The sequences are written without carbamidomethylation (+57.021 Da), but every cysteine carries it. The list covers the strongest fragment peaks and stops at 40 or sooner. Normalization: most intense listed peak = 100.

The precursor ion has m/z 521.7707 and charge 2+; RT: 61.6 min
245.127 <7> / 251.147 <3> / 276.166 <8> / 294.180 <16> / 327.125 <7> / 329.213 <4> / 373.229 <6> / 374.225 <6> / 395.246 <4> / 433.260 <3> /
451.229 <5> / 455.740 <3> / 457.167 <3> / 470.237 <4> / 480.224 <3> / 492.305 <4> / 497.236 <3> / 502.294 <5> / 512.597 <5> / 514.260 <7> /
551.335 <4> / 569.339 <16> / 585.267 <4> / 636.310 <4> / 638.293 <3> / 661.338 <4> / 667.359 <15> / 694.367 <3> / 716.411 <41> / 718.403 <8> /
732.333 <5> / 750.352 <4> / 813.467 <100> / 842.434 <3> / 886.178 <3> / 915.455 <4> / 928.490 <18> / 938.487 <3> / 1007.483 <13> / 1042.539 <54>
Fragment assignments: 294.180 -> y2 +FK, 569.339 -> y4 +KF, 716.411 -> y5 +F, 813.467 -> y6 +P, 928.490 -> y7 +D, 327.125 -> b3 +NDP, 551.335 -> y4-H2O, 455.740 -> y7-H2O++, 457.167 -> b4-NH3, 585.267 -> b5-NH3, 732.333 -> b6-NH3, 1042.539 -> p, 245.127 -> internal-PF, 667.359 -> internal-PFKFF
What it could be:
#1 NDPFKFFK - confident
Modifications: none
Chemical formula: C52H71N11O12
Mass error: -1.5 ppm
Explained intensity: 70%
Cleavages seen: 5 of 7
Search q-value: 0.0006
Protein: SusC-like TonB-dependent receptor (Fjoh_0403, A5FMY7)
Protein's organism: Flavobacterium johnsoniae
Measured neutral mass: 1041.527 Da

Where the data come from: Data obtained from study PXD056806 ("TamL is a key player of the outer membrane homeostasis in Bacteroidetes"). The sample under study is from Flavobacterium johnsoniae. Sample conditions: medium: CYE medium. Digest: trypsin. The mass spectrometer was timsTOF Pro.